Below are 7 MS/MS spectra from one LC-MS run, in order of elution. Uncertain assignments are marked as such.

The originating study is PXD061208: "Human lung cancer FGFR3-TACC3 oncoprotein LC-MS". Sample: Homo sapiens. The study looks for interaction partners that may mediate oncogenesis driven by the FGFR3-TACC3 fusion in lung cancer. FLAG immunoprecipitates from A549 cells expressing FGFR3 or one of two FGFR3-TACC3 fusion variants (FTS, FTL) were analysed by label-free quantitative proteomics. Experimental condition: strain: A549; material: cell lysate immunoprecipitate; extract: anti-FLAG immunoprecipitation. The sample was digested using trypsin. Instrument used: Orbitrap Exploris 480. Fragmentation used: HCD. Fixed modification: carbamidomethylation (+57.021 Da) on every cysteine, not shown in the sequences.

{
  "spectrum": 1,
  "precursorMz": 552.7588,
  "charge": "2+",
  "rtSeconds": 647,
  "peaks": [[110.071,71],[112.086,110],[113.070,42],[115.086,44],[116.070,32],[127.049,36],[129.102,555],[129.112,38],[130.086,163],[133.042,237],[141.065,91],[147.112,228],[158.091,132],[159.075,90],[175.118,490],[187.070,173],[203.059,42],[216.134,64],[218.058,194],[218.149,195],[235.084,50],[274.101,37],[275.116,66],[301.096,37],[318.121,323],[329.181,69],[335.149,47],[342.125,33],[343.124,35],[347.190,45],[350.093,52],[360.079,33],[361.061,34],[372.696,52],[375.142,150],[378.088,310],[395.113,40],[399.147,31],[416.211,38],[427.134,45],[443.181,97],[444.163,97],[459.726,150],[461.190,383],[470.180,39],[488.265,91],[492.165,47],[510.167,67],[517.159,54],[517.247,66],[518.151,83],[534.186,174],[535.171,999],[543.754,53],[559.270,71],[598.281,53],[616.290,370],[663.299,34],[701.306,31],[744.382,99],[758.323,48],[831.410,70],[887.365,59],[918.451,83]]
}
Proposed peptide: ADSSKGPDEAK (prob. 99%)
Precursor error: -5.8 ppm; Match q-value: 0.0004; Stretches of unproven order: P7-D8
Annotated peaks: {"129.102": "y1-H2O", "130.086": "y1-NH3", "147.112": "y1", "159.075": "a2", "187.070": "b2", "218.149": "y2", "274.101": "b3", "329.181": "y3-H2O", "342.125": "PDE internal", "343.124": "b4-H2O", "347.190": "y3", "372.696": "y7^2", "399.147": "GPDE internal", "416.211": "y8^2", "459.726": "y9^2", "517.247": "y10^2", "543.754": "parent-H2O^2", "559.270": "y5", "598.281": "y6-H2O", "616.290": "y6", "744.382": "y7", "758.323": "b8", "831.410": "y8", "887.365": "b9", "918.451": "y9"}

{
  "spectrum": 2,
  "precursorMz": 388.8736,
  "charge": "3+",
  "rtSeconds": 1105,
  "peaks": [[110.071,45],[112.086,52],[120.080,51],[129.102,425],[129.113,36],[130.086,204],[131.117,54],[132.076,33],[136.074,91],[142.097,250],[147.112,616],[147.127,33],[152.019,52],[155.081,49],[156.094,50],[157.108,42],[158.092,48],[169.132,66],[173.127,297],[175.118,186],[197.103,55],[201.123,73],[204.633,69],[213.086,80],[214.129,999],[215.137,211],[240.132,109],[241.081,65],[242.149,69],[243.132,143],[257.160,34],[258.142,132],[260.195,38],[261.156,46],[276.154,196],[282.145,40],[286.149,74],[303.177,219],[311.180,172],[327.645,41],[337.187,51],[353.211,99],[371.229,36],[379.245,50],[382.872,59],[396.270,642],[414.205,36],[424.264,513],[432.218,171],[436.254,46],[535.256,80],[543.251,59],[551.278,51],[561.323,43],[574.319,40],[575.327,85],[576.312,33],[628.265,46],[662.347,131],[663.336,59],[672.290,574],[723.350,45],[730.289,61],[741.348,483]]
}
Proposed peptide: RGPLPT(-h2o)EEQR (prob. 50%); alternatively RGPLPTE(-h2o)EQR (prob. 35%)
Localization is not certain.
Annotated peaks for the leading candidate: {"112.086": "imm. R-NH3", "129.113": "a1", "156.094": "b3^2", "157.108": "y1-H2O", "158.092": "y1-NH3", "175.118": "y1", "197.103": "b2-NH3", "214.129": "b2", "286.149": "y2-NH3", "303.177": "y2", "311.180": "b3", "382.872": "parent-H2O^3", "396.270": "a4", "414.205": "y3-H2O", "424.264": "b4", "432.218": "y3", "543.251": "y4-H2O", "741.348": "y6"}

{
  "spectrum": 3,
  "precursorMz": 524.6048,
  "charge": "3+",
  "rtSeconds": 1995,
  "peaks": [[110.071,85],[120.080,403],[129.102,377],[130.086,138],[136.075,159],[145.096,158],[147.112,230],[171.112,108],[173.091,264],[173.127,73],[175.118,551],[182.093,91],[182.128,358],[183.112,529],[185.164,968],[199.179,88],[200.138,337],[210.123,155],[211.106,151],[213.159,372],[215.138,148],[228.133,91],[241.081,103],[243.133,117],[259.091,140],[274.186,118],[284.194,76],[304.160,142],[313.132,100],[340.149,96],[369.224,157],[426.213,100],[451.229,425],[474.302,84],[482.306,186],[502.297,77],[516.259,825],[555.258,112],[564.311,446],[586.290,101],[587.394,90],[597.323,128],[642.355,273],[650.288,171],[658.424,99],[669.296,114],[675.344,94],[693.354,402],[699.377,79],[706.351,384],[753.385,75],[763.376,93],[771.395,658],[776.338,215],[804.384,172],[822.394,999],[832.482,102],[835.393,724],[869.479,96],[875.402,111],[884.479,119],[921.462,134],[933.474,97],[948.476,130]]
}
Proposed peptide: QAMLE(-h2o)NASDIKLEK (prob. 15%); alternatively QAMLENASD(-h2o)IKLEK (prob. 10%); alternatively QAMLENAS(-h2o)DIKLEK (prob. 10%); alternatively QAMLENASDIKLE(-h2o)K (prob. 5%)
Localization is not certain.
Annotated peaks for the leading candidate: {"129.102": "y1-H2O", "130.086": "y1-NH3", "147.112": "y1", "182.093": "b2-H2O", "313.132": "b3-H2O", "426.213": "b4-H2O", "555.258": "b5", "669.296": "b6", "832.482": "y7"}

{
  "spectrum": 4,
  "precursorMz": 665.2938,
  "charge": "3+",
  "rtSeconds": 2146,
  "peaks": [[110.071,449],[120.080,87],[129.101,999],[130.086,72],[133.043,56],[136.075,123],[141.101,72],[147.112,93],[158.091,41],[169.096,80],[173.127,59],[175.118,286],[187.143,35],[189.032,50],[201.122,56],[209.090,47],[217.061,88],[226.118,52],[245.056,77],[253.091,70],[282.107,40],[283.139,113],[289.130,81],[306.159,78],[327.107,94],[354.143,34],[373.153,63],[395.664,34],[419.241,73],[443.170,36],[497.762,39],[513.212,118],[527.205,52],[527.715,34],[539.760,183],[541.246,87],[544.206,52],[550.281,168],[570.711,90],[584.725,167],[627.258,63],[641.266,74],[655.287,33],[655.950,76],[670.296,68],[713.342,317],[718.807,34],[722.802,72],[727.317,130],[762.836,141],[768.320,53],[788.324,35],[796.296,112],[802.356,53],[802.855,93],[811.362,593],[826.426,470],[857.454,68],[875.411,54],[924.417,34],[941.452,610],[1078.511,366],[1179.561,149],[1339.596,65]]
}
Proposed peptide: M(ox)D(-h2o)KPANCTHDLYMIMR (prob. 90%)
Precursor error: -4.1 ppm; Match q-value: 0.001; Stretches of unproven order: M1-D2
Annotated peaks: {"110.071": "imm. H", "133.043": "imm. C(cam)", "136.075": "imm. Y", "141.101": "PA-CO internal", "158.091": "y1-NH3", "169.096": "PA internal", "175.118": "y1", "217.061": "a2", "226.118": "D(-h2o)K internal", "245.056": "b2", "253.091": "HD internal", "283.139": "PAN internal", "289.130": "y2-NH3", "306.159": "y2", "373.153": "b3", "419.241": "y3", "443.170": "PANC internal", "539.760": "y8^2", "541.246": "b5", "550.281": "y4", "584.725": "b10^2", "641.266": "b11^2", "655.287": "b6", "670.296": "y10^2", "713.342": "y5", "718.807": "y11-NH3^2", "722.802": "b12^2", "727.317": "y11^2", "762.836": "y12^2", "788.324": "b13^2", "802.356": "y13-H2O^2", "802.855": "y13-NH3^2", "811.362": "y13^2", "826.426": "y6", "875.411": "y14^2", "924.417": "y7-NH3", "941.452": "y7", "1078.511": "y8", "1179.561": "y9", "1339.596": "y10"}

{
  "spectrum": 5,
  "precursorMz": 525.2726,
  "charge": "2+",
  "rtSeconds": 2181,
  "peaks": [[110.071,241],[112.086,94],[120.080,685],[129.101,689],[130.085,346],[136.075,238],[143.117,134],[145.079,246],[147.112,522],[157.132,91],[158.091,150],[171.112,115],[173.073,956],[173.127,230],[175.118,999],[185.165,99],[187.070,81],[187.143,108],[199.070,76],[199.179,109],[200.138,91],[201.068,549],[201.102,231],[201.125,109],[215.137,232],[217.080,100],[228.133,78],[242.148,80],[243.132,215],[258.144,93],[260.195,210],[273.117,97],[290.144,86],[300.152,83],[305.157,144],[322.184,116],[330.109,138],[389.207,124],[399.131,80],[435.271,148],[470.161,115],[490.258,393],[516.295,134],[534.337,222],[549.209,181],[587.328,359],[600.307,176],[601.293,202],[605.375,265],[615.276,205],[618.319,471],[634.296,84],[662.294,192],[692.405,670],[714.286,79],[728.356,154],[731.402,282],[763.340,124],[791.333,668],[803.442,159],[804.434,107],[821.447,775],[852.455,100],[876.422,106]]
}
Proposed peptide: M(ox)VE(-h2o)SAVIFR (prob. 30%)
Annotated peaks: {"112.086": "imm. R-NH3", "120.080": "imm. F", "158.091": "y1-NH3", "175.118": "y1", "258.144": "SAV internal", "305.157": "y2-NH3", "322.184": "y2", "435.271": "y3", "534.337": "y4", "605.375": "y5", "615.276": "b6", "692.405": "y6", "728.356": "b7", "803.442": "y7"}

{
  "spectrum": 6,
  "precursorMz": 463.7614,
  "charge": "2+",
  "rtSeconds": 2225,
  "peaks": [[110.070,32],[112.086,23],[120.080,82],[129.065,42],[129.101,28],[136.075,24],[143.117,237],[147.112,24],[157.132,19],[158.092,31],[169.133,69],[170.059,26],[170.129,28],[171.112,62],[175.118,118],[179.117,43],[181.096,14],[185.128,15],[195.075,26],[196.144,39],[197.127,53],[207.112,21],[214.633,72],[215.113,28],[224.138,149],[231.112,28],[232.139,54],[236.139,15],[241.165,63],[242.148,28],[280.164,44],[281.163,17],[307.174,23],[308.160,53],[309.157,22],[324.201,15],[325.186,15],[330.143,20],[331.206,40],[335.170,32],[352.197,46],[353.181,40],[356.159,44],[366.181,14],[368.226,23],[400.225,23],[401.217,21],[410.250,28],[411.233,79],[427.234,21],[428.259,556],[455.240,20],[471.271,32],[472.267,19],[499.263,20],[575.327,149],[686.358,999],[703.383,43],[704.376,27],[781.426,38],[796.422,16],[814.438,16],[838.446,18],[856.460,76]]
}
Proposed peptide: GALAWPVGR (prob. 45%); alternatively GALAWVPGR (prob. 25%)
These differ by one swap of neighbours.
Annotated peaks for the leading candidate: {"112.086": "imm. R-NH3", "129.065": "b2", "158.092": "y1-NH3", "175.118": "y1", "214.633": "y4^2", "215.113": "y2-NH3", "224.138": "b3-H2O", "232.139": "y2", "242.148": "b3", "331.206": "y3", "410.250": "y4-H2O", "411.233": "y4-NH3", "428.259": "y4", "471.271": "a5", "499.263": "b5", "781.426": "y7-NH3"}

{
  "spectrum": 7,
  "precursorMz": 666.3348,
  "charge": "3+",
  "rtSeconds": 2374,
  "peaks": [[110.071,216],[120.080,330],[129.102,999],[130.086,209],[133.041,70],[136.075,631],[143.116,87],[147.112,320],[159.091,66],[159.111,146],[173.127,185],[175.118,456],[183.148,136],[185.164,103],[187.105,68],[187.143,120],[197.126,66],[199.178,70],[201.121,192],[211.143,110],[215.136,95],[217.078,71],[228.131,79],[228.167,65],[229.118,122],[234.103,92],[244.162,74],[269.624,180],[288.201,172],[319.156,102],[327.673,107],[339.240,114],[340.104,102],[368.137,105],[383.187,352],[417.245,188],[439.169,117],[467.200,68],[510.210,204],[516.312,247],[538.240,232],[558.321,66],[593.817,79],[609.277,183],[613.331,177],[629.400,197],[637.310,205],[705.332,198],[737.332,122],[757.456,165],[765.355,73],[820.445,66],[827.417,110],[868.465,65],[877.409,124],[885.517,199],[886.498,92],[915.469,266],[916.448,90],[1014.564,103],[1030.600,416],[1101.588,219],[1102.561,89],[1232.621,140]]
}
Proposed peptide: M(ox)T(-h2o)HVAVQMSEQQLVELR (prob. 85%)
Precursor error: -2.2 ppm; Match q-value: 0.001; Stretches of unproven order: M1-H3
Annotated peaks: {"110.071": "imm. H", "175.118": "y1", "234.103": "b4^2", "269.624": "b5^2", "288.201": "y2", "319.156": "b6^2", "368.137": "b3", "383.187": "b7^2", "417.245": "y3", "467.200": "b4", "516.312": "y4", "538.240": "b5", "629.400": "y5", "637.310": "b6", "757.456": "y6", "885.517": "y7", "1014.564": "y8", "1101.588": "y9", "1232.621": "y10"}